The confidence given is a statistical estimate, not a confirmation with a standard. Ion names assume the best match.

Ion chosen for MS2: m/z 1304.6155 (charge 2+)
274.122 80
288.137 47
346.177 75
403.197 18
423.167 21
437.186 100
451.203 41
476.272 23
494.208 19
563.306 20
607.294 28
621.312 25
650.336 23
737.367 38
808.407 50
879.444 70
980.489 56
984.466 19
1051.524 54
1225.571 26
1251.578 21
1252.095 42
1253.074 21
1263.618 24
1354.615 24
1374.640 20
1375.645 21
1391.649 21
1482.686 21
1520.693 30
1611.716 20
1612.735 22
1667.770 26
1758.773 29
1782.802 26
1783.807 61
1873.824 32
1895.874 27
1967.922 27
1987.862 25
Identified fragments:
| m/z | ion |
|---|---|
| 476.272 | y4 |
| 563.306 | y5 |
| 650.336 | y6 |
| 737.367 | y7 |
| 808.407 | y8 |
| 1612.735 | y15 |
| 288.137 | b2 |
| 451.203 | b3 |
| 621.312 | b5 |
| 1782.802 | b15-H2O |
| 1783.807 | b15-NH3 |
| 437.186 | internal C[Propionamide]YV |
Plausible peptides:
* LC[Propionamide]YVALDFEQEM[Oxidation]ATVASSSSLEK | about even, 40%
* none of these | about even, 60%
Neutral mass: 2607.216 Da

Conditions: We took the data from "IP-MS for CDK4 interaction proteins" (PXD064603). The sample analysed here came from Homo sapiens. Sample details: strain: HEK-293T; material: cells; genotype: Flag-CDK4 overexpression; treatment: anti-Flag immunoprecipitation; time: 48 h after transfection; extract: Flag M2-agarose pull-down, SDS-PAGE. The digesting enzyme was trypsin. Note that the data were acquired on Orbitrap Fusion Lumos with HCD fragmentation.